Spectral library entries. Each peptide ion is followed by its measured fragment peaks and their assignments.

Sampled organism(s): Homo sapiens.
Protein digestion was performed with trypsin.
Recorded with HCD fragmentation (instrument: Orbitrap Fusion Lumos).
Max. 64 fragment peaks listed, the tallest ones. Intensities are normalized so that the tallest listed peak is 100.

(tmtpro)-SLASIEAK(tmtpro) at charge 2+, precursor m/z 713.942
* 140.747 [2%]
* 141.305 [3%]
* 141.416 [2%]
* 178.404 [13%]
* 178.411 [30%]
* 179.170 [3%]
* 230.170 [26%]
* 232.177 [5%]
* 233.180 [12%]
* 245.095 [3%]
* 248.194 [2%]
* 305.214 [17%] [cleaved tag]
* 364.252 [4%] [a1]
* 388.288 [4%]
* 392.247 [35%] [b1]
* 397.154 [4%]
* 433.273 [4%]
* 451.320 [33%] [y1]
* 477.336 [7%] [a2]
* 487.320 [5%] [b2-H2O]
* 505.331 [28%] [b2]
* 522.357 [43%] [y2]
* 548.374 [5%] [a3]
* 576.368 [40%] [b3]
* 601.363 [18%]
* 633.390 [5%] [y3-H2O]
* 635.405 [2%] [a4]
* 645.390 [7%] [b4-H2O]
* 651.400 [40%] [y3]
* 663.400 [39%] [b4]
* 692.701 [2%]
* 704.936 [17%] [precursor-H2O 2+]
* 748.489 [8%] [a5]
* 758.473 [14%] [b5-H2O]
* 764.484 [18%] [y4]
* 776.484 [27%] [b5]
* 833.506 [3%] [y5-H2O]
* 851.516 [37%] [y5]
* 877.529 [5%] [a6]
* 905.526 [52%] [b6]
* 922.553 [29%] [y6]
* 968.548 [3%]
* 976.563 [28%] [b7]
* 994.574 [6%]
* 1035.636 [19%] [y7]
* 1106.595 [2%]
* 1122.669 [16%]
* 1179.696 [2%]
* 1194.704 [9%]
* 1197.711 [20%]
* 1241.732 [3%]
* 1247.730 [5%]
* 1248.722 [7%]
* 1251.734 [4%]
* 1252.738 [5%]
* 1253.743 [6%]
* 1254.738 [7%]
* 1264.748 [20%]
* 1265.741 [74%]
* 1266.739 [97%]
* 1269.749 [56%]
* 1270.752 [69%]
* 1271.756 [100%]
* 1295.737 [2%]
Est. probability: 99%